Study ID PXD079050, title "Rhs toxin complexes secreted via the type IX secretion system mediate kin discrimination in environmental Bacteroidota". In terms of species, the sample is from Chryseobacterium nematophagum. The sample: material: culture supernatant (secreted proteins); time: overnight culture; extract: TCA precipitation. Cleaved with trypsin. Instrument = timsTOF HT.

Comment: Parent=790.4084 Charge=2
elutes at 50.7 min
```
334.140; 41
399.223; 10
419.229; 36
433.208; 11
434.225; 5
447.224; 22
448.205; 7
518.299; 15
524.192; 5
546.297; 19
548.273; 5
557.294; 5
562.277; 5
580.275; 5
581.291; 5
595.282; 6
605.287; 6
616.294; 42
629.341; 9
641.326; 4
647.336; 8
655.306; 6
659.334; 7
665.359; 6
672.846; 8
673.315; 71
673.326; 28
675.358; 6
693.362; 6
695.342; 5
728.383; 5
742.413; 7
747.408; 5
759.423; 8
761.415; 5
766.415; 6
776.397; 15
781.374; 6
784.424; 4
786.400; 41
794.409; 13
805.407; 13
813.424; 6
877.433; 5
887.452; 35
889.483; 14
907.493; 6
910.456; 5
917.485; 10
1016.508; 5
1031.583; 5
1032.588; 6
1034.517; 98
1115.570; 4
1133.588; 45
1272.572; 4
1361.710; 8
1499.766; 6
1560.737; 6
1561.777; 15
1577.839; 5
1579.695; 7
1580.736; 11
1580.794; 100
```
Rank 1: FADIVFTIGPADEGK 99%
Chemical formula: C73H110N16O23; Calculated monoisotopic mass: 1578.7930 Da; Mass error: +5.9 ppm; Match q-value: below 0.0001; Species: Chryseobacterium nematophagum; Neutral mass: 1578.802 Da
Labelled peaks:
```
334.140; 41 (b3)
399.223; 10 (ADIV internal)
419.229; 36 (a4)
433.208; 11 (?)
434.225; 5 (?)
447.224; 22 (b4)
448.205; 7 (y4)
518.299; 15 (a5)
524.192; 5 (?)
546.297; 19 (b5)
548.273; 5 (?)
557.294; 5 (?)
562.277; 5 (?)
580.275; 5 (?)
581.291; 5 (?)
595.282; 6 (?)
605.287; 6 (?)
616.294; 42 (y6)
629.341; 9 (?)
641.326; 4 (?)
647.336; 8 (?)
655.306; 6 (y7-H2O)
659.334; 7 (?)
665.359; 6 (?)
672.846; 8 (?)
673.315; 71 (y7)
673.326; 28 (?)
675.358; 6 (b6-H2O)
693.362; 6 (b6)
695.342; 5 (?)
728.383; 5 (?)
742.413; 7 (?)
747.408; 5 (?)
759.423; 8 (?)
761.415; 5 (?)
766.415; 6 (a7)
776.397; 15 (b7-H2O)
781.374; 6 (?)
784.424; 4 (?)
786.400; 41 (y8)
794.409; 13 (b7)
805.407; 13 (?)
813.424; 6 (?)
877.433; 5 (?)
887.452; 35 (y9)
889.483; 14 (b8-H2O)
907.493; 6 (b8)
910.456; 5 (?)
917.485; 10 (?)
1016.508; 5 (y10-H2O)
1031.583; 5 (?)
1032.588; 6 (?)
1034.517; 98 (y10)
1115.570; 4 (y11-H2O)
1133.588; 45 (y11)
1272.572; 4 (?)
1361.710; 8 (?)
1499.766; 6 (?)
1560.737; 6 (?)
1561.777; 15 (?)
1577.839; 5 (?)
1579.695; 7 (?)
1580.736; 11 (?)
1580.794; 100 (?)
```